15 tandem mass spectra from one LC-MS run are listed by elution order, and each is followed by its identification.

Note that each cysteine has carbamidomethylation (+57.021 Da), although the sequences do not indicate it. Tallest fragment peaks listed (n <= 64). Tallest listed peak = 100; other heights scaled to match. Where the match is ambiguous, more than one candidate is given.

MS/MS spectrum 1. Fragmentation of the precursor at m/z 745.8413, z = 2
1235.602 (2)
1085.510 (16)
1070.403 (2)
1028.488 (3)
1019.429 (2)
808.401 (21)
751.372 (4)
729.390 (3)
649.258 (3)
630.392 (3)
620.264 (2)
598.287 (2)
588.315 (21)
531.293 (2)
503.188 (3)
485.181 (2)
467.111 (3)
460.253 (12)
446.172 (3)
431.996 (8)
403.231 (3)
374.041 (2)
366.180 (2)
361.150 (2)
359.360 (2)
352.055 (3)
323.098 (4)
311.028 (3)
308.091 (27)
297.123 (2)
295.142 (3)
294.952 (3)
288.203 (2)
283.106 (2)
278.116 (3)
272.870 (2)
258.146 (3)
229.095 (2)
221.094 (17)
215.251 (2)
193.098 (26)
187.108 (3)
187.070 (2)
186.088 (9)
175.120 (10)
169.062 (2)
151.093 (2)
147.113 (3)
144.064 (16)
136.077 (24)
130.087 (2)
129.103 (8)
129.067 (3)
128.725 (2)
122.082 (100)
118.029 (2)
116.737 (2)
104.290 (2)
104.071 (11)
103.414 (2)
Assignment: GYGQGGYGYGAGGAQK
Match confidence: 99%
Competing matches: nothing close
Species: Ixodes scapularis
Ion assignments:
ion	m/z
y1	147.113
y4	403.231
y5	460.253
y6	531.293
y7	588.315
y9	808.401
y11	1028.488
y12	1085.510
b2	221.094
b3	278.116
y1-H2O	129.103
y1-NH3	130.087
y2-NH3	258.146
b5-NH3	446.172
b6-NH3	503.188
a2	193.098
int(GAG)	186.088
Y immonium	136.077

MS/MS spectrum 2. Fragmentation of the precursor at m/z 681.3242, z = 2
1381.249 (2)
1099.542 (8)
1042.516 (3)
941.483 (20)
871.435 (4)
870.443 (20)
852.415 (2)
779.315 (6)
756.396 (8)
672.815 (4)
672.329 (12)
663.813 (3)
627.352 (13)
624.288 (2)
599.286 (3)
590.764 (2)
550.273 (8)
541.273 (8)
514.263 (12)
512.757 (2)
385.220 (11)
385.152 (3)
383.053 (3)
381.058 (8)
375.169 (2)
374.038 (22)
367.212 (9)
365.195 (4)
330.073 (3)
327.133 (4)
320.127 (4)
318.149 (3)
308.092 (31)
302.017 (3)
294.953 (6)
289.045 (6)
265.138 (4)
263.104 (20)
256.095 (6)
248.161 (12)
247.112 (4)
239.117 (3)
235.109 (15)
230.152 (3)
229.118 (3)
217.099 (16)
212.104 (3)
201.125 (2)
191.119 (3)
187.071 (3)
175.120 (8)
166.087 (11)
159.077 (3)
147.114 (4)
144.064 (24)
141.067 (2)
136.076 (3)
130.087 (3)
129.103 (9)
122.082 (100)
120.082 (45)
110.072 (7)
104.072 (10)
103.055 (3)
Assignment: FDGTANELEHTK
Match confidence: 99%
Competing matches: nothing close
Species: Ixodes scapularis
Ion assignments:
ion	m/z
y1	147.114
y2	248.161
y3	385.220
y4	514.263
y5	627.352
y6	756.396
y7	870.443
y8	941.483
y9	1042.516
y10	1099.542
y10 2+	550.273
b2	263.104
b3	320.127
y1-H2O	129.103
y1-NH3	130.087
y2-H2O	230.152
y3-H2O	367.212
y7-H2O	852.415
y9-H2O 2+	512.757
y10-H2O 2+	541.273
y11-NH3 2+	599.286
a2	235.109
p-H2O 2+	672.329
p-NH3 2+	672.815
int(GT-H2O)	141.067
int(GT)	159.077
int(HT)	239.117
H immonium	110.072
F immonium	120.082

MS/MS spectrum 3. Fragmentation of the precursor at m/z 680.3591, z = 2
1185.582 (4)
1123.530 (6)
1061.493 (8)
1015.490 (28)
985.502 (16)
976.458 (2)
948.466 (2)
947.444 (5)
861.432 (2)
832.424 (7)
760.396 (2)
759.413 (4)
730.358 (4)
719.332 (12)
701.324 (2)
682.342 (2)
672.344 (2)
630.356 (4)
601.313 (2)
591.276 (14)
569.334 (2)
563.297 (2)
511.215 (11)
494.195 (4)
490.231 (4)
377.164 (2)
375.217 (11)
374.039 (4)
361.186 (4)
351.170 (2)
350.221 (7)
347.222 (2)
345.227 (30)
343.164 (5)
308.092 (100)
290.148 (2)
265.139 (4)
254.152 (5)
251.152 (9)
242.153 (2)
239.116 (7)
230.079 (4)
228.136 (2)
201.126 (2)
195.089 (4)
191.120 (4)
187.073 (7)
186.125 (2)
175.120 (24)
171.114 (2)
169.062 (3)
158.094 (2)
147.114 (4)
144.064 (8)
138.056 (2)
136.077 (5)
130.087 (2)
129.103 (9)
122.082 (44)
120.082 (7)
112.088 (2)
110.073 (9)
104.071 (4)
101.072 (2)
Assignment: FARPEEVADVAR
Match confidence: 90%
Competing matches: nothing close
Ion assignments:
ion	m/z
y1	175.120
y3	345.227
y6	630.356
y7	759.413
y9	985.502
b3	375.217
b5	601.313
b6	730.358
b9	1015.490
y1-NH3	158.094
a2	191.120
a3	347.222
R-NH3 immonium	112.088
F immonium	120.082
Probable second peptide in the scan: EGINDLQTEADR, charge 2, m/z 680.82; its peaks: b2 187.073, y2 290.148, y3 361.186, y4 490.231, y5 591.276, y6 719.332, y7 832.424, y8 947.444, y9 1061.493

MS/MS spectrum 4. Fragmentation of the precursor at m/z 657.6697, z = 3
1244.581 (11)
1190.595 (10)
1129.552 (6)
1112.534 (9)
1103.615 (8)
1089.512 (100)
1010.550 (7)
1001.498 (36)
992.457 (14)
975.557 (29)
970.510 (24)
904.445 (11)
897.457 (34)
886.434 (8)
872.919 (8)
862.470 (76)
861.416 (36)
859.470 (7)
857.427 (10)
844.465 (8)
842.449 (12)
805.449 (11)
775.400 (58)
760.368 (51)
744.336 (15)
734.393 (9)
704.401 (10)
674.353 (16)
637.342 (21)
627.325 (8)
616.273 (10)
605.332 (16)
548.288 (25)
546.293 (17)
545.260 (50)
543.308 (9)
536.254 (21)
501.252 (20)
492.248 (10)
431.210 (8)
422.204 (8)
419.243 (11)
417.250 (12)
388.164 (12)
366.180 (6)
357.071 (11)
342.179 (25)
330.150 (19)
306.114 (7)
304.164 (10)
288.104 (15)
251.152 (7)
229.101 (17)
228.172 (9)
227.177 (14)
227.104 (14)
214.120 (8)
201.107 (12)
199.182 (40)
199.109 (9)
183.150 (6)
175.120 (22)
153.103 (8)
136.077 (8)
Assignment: ILYSHLDQPETQEIER
Match confidence: 99%
Competing matches: nothing close
Ion assignments:
ion	m/z
y1	175.120
y2	304.164
y3	417.250
y4	546.293
y5	674.353
y6	775.400
y7	904.445
y8	1001.498
y8 2+	501.252
y9	1129.552
y10	1244.581
y14 2+	872.919
b2	227.177
b7	842.449
b8	970.510
y7-H2O	886.434
y8-H2O 2+	492.248
y9-NH3	1112.534
a2	199.182
int(HLD)	366.180
int(YSH)	388.164
Y immonium	136.077

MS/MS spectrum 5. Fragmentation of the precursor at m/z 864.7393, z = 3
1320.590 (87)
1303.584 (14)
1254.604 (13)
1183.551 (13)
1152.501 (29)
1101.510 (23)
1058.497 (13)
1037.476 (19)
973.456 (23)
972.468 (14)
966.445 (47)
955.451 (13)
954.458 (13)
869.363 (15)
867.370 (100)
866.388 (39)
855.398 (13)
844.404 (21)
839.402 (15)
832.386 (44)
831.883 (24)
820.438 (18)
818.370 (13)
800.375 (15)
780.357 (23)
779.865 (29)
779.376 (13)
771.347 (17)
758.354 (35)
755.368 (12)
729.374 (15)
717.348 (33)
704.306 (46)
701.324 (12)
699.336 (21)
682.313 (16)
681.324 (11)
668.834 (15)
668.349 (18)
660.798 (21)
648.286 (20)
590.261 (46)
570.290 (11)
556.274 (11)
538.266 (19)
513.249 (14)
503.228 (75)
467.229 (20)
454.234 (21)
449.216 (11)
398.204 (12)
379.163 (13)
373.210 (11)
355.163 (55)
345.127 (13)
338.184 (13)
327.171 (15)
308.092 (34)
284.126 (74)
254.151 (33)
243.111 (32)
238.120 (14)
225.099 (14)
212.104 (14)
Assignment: ATVTTNEPGTAASAPADAVYNSPYSH
Match confidence: 90%
Competing matches: nothing close
Species: Ixodes scapularis
Ion assignments:
ion	m/z
y2	243.111
y4	503.228
y5	590.261
y6	704.306
y7	867.370
y8	966.445
y9	1037.476
y10	1152.501
y12	1320.590
y12 2+	660.798
b4	373.210
b7	717.348
b10	972.468
y2-H2O	225.099
y22-H2O 2+	1101.510
b3-H2O	254.151
b6-H2O	570.290
b7-H2O	699.336
b10-H2O	954.458
b10-NH3	955.451
b14-H2O	1254.604
int(EPG)	284.126
int(PGTA)	327.171
int(APAD)	355.163
int(PGTAA)	398.204
int(PADAV)	454.234

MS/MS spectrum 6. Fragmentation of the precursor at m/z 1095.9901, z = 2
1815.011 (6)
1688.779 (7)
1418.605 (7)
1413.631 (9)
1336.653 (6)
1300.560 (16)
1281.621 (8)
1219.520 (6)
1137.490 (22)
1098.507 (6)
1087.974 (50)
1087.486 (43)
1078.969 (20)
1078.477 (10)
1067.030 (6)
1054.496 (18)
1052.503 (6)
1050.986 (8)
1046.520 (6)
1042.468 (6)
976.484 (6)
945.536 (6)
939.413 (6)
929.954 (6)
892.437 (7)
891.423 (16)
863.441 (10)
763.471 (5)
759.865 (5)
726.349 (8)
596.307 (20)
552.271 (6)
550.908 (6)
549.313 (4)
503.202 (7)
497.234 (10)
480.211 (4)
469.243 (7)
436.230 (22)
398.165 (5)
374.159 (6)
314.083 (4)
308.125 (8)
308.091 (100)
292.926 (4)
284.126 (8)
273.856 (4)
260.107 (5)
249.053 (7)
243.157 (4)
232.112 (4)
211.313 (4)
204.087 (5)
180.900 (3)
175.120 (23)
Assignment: GRCEQFLYGGCQGGANNFR
Match confidence: 90%
Competing matches: nothing close
Ion assignments:
ion	m/z
y1	175.120
y3	436.230
y11	1137.490
y12	1300.560
y13	1413.631
y15	1688.779
b3	374.159
b4	503.202
b7	891.423
b8	1054.496
p-NH3 2+	1087.486

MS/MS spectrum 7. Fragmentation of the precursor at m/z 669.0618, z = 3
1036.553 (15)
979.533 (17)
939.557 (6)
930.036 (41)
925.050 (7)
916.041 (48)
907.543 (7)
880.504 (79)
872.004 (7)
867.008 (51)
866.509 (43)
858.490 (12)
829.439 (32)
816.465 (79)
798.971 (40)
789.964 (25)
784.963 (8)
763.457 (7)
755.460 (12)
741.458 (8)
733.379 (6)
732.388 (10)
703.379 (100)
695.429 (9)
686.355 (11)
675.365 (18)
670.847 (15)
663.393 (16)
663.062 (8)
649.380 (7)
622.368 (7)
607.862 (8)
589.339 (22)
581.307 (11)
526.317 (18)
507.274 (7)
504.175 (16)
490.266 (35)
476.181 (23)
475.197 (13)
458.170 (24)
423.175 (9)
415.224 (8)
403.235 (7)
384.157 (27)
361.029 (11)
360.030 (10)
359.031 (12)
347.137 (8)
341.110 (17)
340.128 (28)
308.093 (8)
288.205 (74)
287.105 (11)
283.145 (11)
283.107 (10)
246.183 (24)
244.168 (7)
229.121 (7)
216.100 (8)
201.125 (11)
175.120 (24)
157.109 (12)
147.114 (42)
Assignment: RPVVSVGYVTRPVVSYVK
Match confidence: 90%
Competing matches: nothing close
Species: Ixodes scapularis
Ion assignments:
ion	m/z
y1	147.114
y2	246.183
y17 2+	925.050
b7	695.429
b8	858.490
b11 2+	607.862
b14 2+	755.460
b15 2+	798.971
b16 2+	880.504
b17 2+	930.036
y17-H2O 2+	916.041
b9-H2O	939.557
b15-H2O 2+	789.964
p-H2O 3+	663.062
p-NH3 3+	663.393

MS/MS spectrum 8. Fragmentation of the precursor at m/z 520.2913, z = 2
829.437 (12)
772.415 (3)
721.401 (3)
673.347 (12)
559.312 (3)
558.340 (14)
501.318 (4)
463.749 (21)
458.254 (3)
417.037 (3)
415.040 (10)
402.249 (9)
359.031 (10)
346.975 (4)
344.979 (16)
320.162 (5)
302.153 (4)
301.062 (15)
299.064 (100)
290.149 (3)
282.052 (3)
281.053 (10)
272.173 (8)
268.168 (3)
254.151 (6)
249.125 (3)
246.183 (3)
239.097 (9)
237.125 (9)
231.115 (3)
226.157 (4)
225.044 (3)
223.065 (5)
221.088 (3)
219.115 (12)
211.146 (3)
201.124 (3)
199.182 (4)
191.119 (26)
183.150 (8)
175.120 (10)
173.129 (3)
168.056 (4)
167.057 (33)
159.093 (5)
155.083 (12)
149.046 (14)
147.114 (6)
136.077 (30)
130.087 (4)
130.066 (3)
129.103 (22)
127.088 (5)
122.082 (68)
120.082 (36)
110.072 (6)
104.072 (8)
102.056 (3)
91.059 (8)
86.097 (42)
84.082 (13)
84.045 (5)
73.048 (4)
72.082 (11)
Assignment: LPGVNTWPR
Match confidence: 99%
Competing matches: nothing close
Ion assignments:
ion	m/z
y1	175.120
y2	272.173
y3	458.254
y5	673.347
y6	772.415
y7	829.437
y8 2+	463.749
b2	211.146
b3	268.168
a2	183.150
V immonium	72.082
L/I immonium	86.097
W immonium	159.093
Probable second peptide in the scan: AFTYGVGGLR, charge 2, m/z 520.78; its peaks: b2 219.115, b3 320.162, y4 402.249, y5 501.318, y6 558.340, y7 721.401

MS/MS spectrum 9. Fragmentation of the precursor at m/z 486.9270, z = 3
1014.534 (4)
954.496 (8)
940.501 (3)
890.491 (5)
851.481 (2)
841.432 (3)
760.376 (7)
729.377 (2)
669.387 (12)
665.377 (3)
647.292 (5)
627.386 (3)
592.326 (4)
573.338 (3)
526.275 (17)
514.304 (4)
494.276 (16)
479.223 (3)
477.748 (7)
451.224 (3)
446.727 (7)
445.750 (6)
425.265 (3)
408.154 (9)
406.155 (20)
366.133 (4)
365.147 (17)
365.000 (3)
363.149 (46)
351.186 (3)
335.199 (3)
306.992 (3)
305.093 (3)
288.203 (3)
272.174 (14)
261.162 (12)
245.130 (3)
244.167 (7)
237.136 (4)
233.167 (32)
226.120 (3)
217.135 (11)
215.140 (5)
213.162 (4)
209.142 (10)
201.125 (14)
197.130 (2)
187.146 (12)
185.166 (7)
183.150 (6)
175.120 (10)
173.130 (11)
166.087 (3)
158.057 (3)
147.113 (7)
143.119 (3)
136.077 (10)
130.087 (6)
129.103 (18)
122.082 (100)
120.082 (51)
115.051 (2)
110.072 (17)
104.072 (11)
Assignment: LFFPPQHVQAM(ox)K
Match confidence: 90%
Competing matches: nothing close
Ion assignments:
ion	m/z
y1	147.113
y6	729.377
y8	954.496
y8 2+	477.748
y9 2+	526.275
y9 3+	351.186
b2	261.162
y1-H2O	129.103
y1-NH3	130.087
y6-CH4SO	665.377
y8-CH4SO	890.491
y8-CH4SO 2+	445.750
y9-CH4SO 2+	494.276
a2	233.167
H immonium	110.072
F immonium	120.082

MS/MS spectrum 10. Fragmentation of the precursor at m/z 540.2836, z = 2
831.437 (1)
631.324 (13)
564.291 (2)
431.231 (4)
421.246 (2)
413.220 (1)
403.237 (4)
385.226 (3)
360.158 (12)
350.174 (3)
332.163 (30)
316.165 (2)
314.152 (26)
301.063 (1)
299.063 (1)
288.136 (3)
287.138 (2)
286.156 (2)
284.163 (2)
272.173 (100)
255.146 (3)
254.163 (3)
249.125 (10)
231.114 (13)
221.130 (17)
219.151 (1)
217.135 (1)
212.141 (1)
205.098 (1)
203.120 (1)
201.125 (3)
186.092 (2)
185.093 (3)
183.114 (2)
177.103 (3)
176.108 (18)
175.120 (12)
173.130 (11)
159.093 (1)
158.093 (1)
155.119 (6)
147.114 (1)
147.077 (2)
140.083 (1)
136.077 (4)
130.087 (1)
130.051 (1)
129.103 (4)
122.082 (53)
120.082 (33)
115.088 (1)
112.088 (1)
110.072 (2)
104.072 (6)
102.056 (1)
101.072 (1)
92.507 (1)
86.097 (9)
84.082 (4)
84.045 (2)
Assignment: FTTVPFDPR
Match confidence: 99%
Competing matches: nothing close
Species: Ixodes scapularis
Ion assignments:
ion	m/z
y1	175.120
y2	272.173
y5	631.324
y5 2+	316.165
y7	831.437
b2	249.125
b3	350.174
y1-NH3	158.093
y2-H2O	254.163
y2-NH3	255.146
b2-H2O	231.114
b3-H2O	332.163
b4-H2O	431.231
a2	221.130
int(TV-CO)	173.130
int(TV-H2O)	183.114
int(TV)	201.125
int(PFD)	360.158
R-NH3 immonium	112.088
F immonium	120.082

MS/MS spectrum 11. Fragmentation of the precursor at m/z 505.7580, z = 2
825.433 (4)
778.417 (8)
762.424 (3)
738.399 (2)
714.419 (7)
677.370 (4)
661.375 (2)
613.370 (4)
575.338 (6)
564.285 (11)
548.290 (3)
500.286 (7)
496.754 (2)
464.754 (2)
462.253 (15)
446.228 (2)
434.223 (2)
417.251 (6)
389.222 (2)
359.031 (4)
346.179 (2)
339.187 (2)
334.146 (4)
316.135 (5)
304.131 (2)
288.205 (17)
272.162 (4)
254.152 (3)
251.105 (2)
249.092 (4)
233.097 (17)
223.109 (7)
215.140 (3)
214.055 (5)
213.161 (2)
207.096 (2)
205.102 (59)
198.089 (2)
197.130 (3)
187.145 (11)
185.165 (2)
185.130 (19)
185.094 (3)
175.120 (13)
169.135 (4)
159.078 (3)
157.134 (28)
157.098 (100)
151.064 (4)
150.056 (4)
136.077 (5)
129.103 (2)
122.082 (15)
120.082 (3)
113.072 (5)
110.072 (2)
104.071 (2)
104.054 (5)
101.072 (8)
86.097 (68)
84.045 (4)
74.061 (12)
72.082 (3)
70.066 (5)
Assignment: TMTLM(ox)EIR
Match confidence: 99%
Competing matches: nothing close
Species: Ixodes scapularis
Ion assignments:
ion	m/z
y1	175.120
y2	288.205
y3	417.251
y4	564.285
y5	677.370
y5 2+	339.187
y6	778.417
b2	233.097
b3	334.146
y4-CH4SO	500.286
y5-CH4SO	613.370
y6-CH4SO	714.419
y7-H2O 2+	446.228
b3-H2O	316.135
a1	74.061
a2	205.102
p-H2O 2+	496.754
int(TL-CO)	187.145
int(TL-H2O)	197.130
int(TL)	215.140
int(MTL)	346.179
E-H2O immonium	84.045
L/I immonium	86.097
M immonium	104.054
Probable second peptide in the scan: IASYLGVMR, charge 2, m/z 505.28; its peaks: b2 185.130, b3 272.162, y4 462.253, y5 575.338, y6 738.399, y7 825.433

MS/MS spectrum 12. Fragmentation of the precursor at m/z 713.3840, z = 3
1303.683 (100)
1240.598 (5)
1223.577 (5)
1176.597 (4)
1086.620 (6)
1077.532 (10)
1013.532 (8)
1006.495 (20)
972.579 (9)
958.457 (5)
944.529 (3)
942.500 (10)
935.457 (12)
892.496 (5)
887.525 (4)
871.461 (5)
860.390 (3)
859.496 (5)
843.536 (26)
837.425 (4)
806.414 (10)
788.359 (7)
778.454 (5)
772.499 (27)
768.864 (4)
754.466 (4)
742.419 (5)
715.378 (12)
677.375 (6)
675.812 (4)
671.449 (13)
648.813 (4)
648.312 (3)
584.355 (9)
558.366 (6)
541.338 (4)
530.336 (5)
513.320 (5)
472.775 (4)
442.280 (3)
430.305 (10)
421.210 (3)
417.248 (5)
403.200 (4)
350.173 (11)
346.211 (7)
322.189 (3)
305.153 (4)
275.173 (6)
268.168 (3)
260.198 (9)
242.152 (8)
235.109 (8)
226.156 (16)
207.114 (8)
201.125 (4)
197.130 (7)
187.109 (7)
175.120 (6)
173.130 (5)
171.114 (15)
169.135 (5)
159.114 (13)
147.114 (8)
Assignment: IGAPKPVDNCNEATLQGILK
Match confidence: 99%
Competing matches: nothing close
Species: Ixodes scapularis
Ion assignments:
ion	m/z
y1	147.114
y2	260.198
y4	430.305
y5	558.366
y6	671.449
y7	772.499
y8	843.536
y9	972.579
y10	1086.620
b2	171.114
b3	242.152
b8	778.454
b9	892.496
b12 2+	648.312
y5-NH3	541.338
b12 2+ iso1	648.813
Probable second peptide in the scan: SVYAAEEM(ox)LAAGAK, charge 2, m/z 713.85; its peaks: b2 187.109, y3 275.173, y4 346.211, b3 350.173, y5 417.248, b4 421.210, y6 530.336, y8 806.414, y9 935.457, y10 1006.495, y11 1077.532, y12 1240.598

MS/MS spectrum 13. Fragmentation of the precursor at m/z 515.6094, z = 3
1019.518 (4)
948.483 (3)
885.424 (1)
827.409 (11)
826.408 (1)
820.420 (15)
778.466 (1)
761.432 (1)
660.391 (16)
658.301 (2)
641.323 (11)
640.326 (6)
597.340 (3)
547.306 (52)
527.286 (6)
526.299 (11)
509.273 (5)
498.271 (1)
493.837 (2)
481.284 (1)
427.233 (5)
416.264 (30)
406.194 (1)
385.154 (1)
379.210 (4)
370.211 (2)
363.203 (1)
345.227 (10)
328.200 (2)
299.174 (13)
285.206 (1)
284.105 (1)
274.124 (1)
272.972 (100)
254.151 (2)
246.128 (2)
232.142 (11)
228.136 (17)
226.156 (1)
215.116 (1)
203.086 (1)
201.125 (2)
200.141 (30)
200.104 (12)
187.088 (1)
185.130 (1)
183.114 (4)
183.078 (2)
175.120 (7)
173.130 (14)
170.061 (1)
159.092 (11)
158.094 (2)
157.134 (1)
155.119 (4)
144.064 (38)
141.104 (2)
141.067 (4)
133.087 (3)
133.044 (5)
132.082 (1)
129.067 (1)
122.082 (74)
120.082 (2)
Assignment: NIAQVAQCLMAIGR
Match confidence: 99%
Competing matches: nothing close
Ion assignments:
ion	m/z
y1	175.120
y2	232.142
y3	345.227
y4	416.264
y5	547.306
y6	660.391
y7	820.420
y8	948.483
y9	1019.518
b2	228.136
b3	299.174
b4	427.233
b5	526.299
b6	597.340
b8	885.424
y1-NH3	158.094
y2-NH3	215.116
y3-NH3	328.200
b5-NH3	509.273
a2	200.141
int(IA-CO)	157.134
int(IA)	185.130
int(AQ)	200.104
int(MA)	203.086
int(CL-CO)	246.128
int(CL)	274.124
int(AQVA)	370.211
C(cam) immonium	133.044

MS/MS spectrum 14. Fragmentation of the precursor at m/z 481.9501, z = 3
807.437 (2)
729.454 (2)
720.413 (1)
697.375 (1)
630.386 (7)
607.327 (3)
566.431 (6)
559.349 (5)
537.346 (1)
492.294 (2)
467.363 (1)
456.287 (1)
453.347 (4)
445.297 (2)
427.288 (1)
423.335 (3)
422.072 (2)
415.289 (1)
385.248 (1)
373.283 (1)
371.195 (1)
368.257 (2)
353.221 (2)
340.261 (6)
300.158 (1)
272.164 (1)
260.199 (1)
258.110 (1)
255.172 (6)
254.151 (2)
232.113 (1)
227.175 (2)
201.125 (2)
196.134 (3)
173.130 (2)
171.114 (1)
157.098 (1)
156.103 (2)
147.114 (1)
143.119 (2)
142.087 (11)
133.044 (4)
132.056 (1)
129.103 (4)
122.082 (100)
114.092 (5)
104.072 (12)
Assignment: VATVIACVAGELLK
Match confidence: 90%
Competing matches: nothing close
Ion assignments:
ion	m/z
y1	147.114
y2	260.199
y3	373.283
y5	559.349
y6	630.386
y7	729.454
b2	171.114
b3	272.164
y1-H2O	129.103
b3-H2O	254.151
b4-H2O	353.221
b6-H2O	537.346
b7-H2O	697.375
a2	143.119
C(cam) immonium	133.044

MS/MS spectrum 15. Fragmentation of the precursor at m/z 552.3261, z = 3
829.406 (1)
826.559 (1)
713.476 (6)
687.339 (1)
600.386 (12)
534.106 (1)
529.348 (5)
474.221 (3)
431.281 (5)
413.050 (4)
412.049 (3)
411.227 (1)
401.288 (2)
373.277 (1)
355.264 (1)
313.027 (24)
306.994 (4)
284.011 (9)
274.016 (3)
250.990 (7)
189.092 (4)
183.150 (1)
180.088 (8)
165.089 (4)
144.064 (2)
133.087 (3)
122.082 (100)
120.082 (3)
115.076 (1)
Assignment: AAFEPLAELLAQLLR
Match confidence: 90%
Competing matches: nothing close
Species: Ixodes scapularis
Ion assignments:
ion	m/z
y3	401.288
y4	529.348
y5	600.386
y6	713.476
y7	826.559
b8	829.406
F immonium	120.082

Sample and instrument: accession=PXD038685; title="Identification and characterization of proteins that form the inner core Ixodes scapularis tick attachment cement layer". Species in the dataset: Ixodes scapularis and Oryctolagus cuniculus. The study identifies proteins forming the inner core layer of Ixodes scapularis attachment cement, aiming to find targets whose disruption would prevent tick feeding. Cement was isolated by laser-capture microdissection from cryosections of rabbit skin biopsies at sites where adult female ticks had been attached for 6 h or 24 h, and proteins were identified by LC-MS/MS, with unfed tick mouthparts used for comparison. Sample conditions: extract: urea protein extract, trypsin digest. The protein sample was treated with trypsin for digestion. The measurements were made on Q Exactive HF.